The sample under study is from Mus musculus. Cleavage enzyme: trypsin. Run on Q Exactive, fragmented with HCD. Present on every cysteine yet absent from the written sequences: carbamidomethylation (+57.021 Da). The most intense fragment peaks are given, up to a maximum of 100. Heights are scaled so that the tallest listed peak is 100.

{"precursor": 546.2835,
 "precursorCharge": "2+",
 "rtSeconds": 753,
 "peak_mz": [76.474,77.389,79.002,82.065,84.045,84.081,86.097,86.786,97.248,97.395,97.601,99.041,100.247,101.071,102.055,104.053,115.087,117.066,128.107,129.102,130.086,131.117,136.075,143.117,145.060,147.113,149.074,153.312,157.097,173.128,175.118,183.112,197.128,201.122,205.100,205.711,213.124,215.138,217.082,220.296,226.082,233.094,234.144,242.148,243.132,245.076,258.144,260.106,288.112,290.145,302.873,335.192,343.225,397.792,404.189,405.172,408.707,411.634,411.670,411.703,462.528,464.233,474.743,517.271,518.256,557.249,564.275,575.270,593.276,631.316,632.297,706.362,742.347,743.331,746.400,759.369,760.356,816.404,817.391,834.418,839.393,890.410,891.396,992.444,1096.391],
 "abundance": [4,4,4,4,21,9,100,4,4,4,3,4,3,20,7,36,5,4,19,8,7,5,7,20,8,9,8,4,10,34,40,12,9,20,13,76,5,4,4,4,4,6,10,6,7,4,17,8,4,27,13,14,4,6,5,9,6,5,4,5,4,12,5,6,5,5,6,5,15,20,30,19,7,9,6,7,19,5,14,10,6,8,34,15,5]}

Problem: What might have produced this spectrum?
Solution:
* SGLQLEETSK, high

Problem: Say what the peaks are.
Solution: 86.10 (Imm-L/I), 84.05 (Imm-E-H2O), 101.07 (Imm-Q), 706.36 (y6), 258.14 (b3), 593.28 (y5), 817.39 (y7-NH3), 335.19 (y3), 464.23 (y4), 834.42 (y7), 234.14 (y2), 84.08 (Imm-K-NH3), 147.11 (y1), 145.06 (b2), 129.10 (y1-H2O), 102.06 (Imm-E), 130.09 (y1-NH3), 408.71 (y7-H2O^2+), 575.27 (y5-H2O), 816.40 (y7-H2O), 117.07 (a2)